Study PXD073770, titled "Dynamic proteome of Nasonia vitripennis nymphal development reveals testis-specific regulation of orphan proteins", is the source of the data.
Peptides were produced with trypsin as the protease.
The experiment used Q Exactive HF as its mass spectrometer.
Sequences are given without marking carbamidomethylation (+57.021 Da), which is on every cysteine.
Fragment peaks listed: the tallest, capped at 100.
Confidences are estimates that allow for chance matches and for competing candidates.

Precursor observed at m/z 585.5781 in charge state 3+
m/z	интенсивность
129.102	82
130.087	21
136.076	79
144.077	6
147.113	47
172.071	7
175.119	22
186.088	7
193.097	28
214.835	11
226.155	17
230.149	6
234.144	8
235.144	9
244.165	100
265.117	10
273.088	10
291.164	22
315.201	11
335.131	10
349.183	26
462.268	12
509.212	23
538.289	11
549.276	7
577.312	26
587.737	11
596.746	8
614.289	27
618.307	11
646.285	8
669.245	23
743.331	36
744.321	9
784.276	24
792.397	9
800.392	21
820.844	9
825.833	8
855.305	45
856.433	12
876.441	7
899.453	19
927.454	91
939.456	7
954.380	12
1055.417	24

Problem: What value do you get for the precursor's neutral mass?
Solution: 1753.712 Da, from (m/z − 1.00728) × 3.

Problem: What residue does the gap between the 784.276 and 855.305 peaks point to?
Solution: gap=71.029; residue=alanine (A); residue mass=71.037

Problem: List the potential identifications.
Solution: NGYEVHTVADCCSSR - high

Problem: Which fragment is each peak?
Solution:
mz,ion
175.119,y1
349.183,y3
509.212,y4
669.245,y5
784.276,y6
855.305,y7
954.380,y8
1055.417,y9
596.746,y10++
646.285,y11++
820.844,y14++
172.071,b2
335.131,b3
587.737,y10-H2O++
144.077,a2
136.076,Y immonium
Probable second peptide in the scan: NRDIDEIAPK, charge 2, m/z 585.81; its peaks: y1 147.113, y2 244.165, y3 315.201, b5 614.289, b6 743.331, b8 927.454